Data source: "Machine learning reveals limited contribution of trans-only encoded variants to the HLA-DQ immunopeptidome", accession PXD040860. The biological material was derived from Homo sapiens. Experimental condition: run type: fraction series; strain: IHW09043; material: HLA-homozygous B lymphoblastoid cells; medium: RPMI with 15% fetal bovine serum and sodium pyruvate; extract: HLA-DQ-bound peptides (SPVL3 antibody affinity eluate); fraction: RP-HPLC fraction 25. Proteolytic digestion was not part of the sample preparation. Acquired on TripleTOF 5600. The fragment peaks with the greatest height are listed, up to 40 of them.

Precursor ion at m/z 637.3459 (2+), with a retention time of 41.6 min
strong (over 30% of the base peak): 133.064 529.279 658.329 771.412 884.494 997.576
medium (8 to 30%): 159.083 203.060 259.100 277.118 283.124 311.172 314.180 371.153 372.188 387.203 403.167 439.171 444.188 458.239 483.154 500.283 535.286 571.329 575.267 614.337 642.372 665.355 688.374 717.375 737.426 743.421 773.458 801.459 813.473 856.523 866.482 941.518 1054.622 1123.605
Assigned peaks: y1 +N at 133.06, y3 +GS at 277.12, b3 +RET at 387.20, b6 +PSS at 658.33, b7 +I at 771.41, b8 +L at 884.49, b9 +L at 997.58, b10 +G at 1054.62, b11^2 +S at 571.33, y3-H2O at 259.10, y4-H2O at 372.19, b8-H2O at 866.48, b11-H2O at 1123.61, a7 at 743.42
Possible sequences:
#1 RETPSSILLGSN - 55%
#2 LPVGGFAELIGSN - 35%